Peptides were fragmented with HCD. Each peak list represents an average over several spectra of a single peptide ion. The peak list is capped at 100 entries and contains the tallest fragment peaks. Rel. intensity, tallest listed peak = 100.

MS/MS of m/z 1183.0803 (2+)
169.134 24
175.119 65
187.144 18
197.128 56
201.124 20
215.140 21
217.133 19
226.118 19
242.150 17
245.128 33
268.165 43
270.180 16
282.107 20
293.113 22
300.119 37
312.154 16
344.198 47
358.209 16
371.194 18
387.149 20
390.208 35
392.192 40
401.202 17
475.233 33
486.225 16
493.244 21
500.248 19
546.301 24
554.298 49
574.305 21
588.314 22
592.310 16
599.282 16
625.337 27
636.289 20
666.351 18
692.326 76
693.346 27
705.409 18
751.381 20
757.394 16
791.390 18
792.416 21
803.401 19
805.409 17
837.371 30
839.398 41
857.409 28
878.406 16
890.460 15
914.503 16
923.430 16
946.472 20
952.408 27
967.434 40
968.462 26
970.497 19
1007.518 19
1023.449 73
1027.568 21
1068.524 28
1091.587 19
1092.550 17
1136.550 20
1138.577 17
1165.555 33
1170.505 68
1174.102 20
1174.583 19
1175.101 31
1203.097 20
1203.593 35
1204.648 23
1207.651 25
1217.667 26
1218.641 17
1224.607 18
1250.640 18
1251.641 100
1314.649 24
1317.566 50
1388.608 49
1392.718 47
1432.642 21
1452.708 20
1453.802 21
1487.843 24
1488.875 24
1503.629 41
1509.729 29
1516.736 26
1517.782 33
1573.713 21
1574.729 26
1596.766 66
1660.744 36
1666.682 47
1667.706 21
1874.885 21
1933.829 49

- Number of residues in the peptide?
  The peptide has 22 residues.

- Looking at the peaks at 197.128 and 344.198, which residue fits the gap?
  The spacing comes out at 147.070. That corresponds to phenylalanine (F), residue mass 147.068.

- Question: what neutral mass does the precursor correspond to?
  Multiplying (m/z − 1.00728) by 2 gives a neutral mass of 2364.146 Da.

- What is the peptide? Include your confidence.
  VPFFTISGSDFVEM(ox)FVGVGASR (prob. 99%)

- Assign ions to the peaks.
  m/z 169.134: a2
m/z 175.119: y1
m/z 197.128: b2
m/z 245.128: y2-NH3
m/z 344.198: b3
m/z 390.208: y4
m/z 392.192: internal PFF
m/z 493.244: internal PFFT
m/z 546.301: y6
m/z 574.305: b5-H2O
m/z 592.310: b5
m/z 705.409: b6
m/z 792.416: b7
m/z 878.406: y17-H2O²⁺
m/z 1068.524: y10
m/z 1174.102: parent-H2O²⁺
m/z 1174.583: parent-NH3²⁺
m/z 1175.101: parent-NH3²⁺ isotope
m/z 1250.640: y12-CH4SO
m/z 1314.649: y12
m/z 1452.708: y14-CH4SO
m/z 1509.729: y15-CH4SO
m/z 1516.736: y14
m/z 1573.713: b14
m/z 1574.729: b14 isotope
m/z 1596.766: y16-CH4SO
m/z 1660.744: y16
m/z 1874.885: y18

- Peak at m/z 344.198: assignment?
  At m/z 344.198 the ion is b3, which denotes the first 3 residues (VPF), charge 1+.

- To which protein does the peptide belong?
  ATP-dependent zinc metalloprotease FtsH (ftsH, P0AAI3), residues 211 to 232.